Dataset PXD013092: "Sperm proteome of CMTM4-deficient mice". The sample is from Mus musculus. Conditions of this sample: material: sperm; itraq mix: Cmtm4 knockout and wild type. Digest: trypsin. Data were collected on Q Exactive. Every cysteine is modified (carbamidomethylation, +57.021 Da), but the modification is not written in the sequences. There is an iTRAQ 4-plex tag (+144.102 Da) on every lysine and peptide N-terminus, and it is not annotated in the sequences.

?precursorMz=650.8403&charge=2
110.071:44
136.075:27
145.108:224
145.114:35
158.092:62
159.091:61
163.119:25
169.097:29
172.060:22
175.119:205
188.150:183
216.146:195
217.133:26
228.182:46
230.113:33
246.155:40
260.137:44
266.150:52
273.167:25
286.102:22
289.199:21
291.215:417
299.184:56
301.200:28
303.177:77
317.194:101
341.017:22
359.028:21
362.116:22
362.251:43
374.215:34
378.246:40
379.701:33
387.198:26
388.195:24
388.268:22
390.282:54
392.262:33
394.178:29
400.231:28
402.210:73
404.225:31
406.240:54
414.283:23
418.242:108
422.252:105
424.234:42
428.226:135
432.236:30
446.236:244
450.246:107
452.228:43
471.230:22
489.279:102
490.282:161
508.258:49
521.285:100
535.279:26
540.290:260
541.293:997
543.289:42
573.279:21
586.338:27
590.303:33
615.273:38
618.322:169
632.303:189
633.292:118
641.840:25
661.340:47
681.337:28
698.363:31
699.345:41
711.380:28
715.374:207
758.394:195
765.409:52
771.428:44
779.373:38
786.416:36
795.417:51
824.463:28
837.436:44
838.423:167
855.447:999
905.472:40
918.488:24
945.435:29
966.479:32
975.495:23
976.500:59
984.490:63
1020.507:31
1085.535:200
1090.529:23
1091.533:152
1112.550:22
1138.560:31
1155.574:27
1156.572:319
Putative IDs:
  ATEPPAWTGAR: almost certain, 99%
PTMs: only the fixed ones
Formula: C55[13C]3H89N16[15N]O17
Intensity explained: 42%
Backbone bonds with an ion: 10 of 10
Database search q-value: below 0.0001
Protein: Serine/threonine-protein phosphatase PGAM5, mitochondrial (Pgam5, Q8BX10)
Protein positions: 41-51
Organism: Mus musculus
Neutral mass: 1299.666 Da
Residues the ladder does not order: none
Identified fragments: 175.119 = y1, 246.155 = y2, 303.177 = y3, 404.225 = y4, 590.303 = y5, 661.340 = y6, 758.394 = y7, 379.701 = y7^2, 855.447 = y8, 428.226 = y8^2, 984.490 = y9, 1085.535 = y10, 216.146 = b1, 317.194 = b2, 446.236 = b3, 543.289 = b4, 711.380 = b6, 158.092 = y1-NH3, 387.198 = y4-NH3, 573.279 = y5-NH3, 837.436 = y8-H2O, 838.423 = y8-NH3, 966.479 = y9-H2O, 299.184 = b2-H2O, 188.150 = a1, 289.199 = a2, 418.242 = a3, 641.840 = precursor-H2O^2, 230.113 = TGA internal, 266.150 = PPA internal, 452.228 = PPAW internal, 159.091 = W immonium, 145.108 = whole tag